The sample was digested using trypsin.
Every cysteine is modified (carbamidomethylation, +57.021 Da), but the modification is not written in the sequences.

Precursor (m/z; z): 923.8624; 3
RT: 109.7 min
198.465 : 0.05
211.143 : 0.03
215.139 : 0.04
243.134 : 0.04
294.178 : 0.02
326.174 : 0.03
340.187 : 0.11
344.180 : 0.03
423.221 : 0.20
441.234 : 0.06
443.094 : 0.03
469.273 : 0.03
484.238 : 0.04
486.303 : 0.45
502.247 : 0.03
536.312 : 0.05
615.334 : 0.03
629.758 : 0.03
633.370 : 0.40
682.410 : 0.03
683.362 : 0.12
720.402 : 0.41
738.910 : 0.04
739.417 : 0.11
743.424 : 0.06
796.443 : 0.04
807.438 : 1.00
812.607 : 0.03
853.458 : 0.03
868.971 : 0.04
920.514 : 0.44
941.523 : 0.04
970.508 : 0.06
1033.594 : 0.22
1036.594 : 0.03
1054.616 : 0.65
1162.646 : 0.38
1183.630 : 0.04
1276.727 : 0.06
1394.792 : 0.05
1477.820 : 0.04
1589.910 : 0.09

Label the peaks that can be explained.
y4 486.303, y5 +F 633.370, y6 +S 720.402, y7 +S 807.438, y8 +L 920.514, y9 +L 1033.594, y10 +E 1162.646, b5 502.247, b6 +L 615.334, b7 +K 743.424, b9 +PT 941.523, b10 +I 1054.616, b16^2+ 868.971, y4-17 469.273, y23-17^2+ 1276.727, b5-18 484.238, b10-18 1036.594, b14-17 1477.820, b14-18^2+ 738.910, b14-17^2+ 739.417, b15-18 1589.910, internal IP 211.143, internal TI 215.139, internal EL 243.134, internal PLE 340.187, internal TEL 344.180, internal PLET 441.234, internal PLETIE 683.362

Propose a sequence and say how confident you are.
  LSATELKPTIPLETIELLSSFPTLR, probability 99%

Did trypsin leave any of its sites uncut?
No missed cleavages.